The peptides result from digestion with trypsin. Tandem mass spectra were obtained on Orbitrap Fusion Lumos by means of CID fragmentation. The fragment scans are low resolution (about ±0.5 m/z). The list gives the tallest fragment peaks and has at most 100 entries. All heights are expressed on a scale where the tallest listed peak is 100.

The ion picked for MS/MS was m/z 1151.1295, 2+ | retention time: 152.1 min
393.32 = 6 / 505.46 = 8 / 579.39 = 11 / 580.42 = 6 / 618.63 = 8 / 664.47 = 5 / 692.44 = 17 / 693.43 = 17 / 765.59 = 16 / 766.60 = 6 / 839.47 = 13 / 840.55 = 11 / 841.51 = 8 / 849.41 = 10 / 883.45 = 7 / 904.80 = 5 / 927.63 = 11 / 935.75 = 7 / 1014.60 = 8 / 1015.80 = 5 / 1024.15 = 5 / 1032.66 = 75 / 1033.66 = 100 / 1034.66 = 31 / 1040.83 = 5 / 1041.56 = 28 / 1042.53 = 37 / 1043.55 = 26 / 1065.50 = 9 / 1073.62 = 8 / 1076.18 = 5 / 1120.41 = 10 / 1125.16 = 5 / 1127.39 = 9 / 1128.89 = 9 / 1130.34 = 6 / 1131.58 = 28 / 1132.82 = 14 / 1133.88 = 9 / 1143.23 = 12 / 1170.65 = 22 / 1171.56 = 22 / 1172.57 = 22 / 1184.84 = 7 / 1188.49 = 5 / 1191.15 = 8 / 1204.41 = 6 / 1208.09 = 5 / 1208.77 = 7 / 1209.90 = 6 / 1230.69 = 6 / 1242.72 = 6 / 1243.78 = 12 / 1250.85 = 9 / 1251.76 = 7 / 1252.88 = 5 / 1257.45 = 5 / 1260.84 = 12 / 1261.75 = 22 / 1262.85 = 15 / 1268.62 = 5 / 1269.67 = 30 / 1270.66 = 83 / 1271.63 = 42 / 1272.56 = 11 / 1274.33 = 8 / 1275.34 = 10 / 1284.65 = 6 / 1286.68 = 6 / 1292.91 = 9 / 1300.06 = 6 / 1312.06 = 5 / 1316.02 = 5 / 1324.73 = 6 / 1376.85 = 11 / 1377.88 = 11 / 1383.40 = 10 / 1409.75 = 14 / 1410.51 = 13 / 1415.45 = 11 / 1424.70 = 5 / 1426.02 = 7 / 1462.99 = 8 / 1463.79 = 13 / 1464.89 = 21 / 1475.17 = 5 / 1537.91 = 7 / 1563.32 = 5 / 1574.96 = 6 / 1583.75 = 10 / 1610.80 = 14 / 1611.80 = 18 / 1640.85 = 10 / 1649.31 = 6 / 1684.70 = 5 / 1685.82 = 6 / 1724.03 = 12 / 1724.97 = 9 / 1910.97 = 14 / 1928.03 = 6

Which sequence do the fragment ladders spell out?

The precursor sits at m/z 1151.1295 with charge 2+, so the neutral mass is 2300.244 Da.

Take water plus a proton (19.018) as the start and read the y series from the C-terminus:
y2 505.46: +486.44 = a gap, perhaps E + K(+229.16)
y3 618.63: +113.17 = L/I
y4 765.59: +146.96 = F
y6 935.75: +170.16 = a gap, perhaps A + V, or G + L/I
y7 1032.66: +96.91 = P
y8 1131.58: +98.92 = V
y9 1260.84: +129.26 = E
Remaining mass between the last y ion and MH+: 1040.41 = a gap, left open

For the b series, read from the N-terminus and start from a proton (1.007):
b1 393.32: +392.31 = Y with the terminal +229.16
b2 579.39: +186.07 = W
b3 692.44: +113.05 = L/I
b4 839.47: +147.03 = F
b6 1041.56: +202.09 = a gap, perhaps A + M, or D + S, or T + T
b7 1170.65: +129.09 = E
b8 1269.67: +99.02 = V

Reading, N- to C-terminus: [+229.1629]-YWLF<gap 202.09>EVP<gap 170.16>FL<gap 486.44> (unresolved stretches are given as masses). Any L could be I.

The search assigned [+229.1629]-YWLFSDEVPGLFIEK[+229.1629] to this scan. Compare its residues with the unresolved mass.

SD accounts for the 202.09 gap (calc. 202.059).
GL accounts for the 170.16 gap (calc. 170.106).
EK[+229.1629] accounts for the 486.44 gap (calc. 486.300).
The whole peptide comes to 2300.250 Da, against 2300.244 measured.

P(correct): 0.99
Peak labels: 505.46 = y2; 618.63 = y3; 765.59 = y4; 935.75 = y6; 1032.66 = y7; 1131.58 = y8; 1260.84 = y9; 393.32 = b1; 579.39 = b2; 692.44 = b3; 839.47 = b4; 1041.56 = b6; 1170.65 = b7; 1269.67 = b8; 1014.60 = y7-H2O; 1242.72 = y9-H2O; 1243.78 = y9-NH3; 664.47 = a3; 766.60 = y4 isotope; 1015.80 = y7-H2O isotope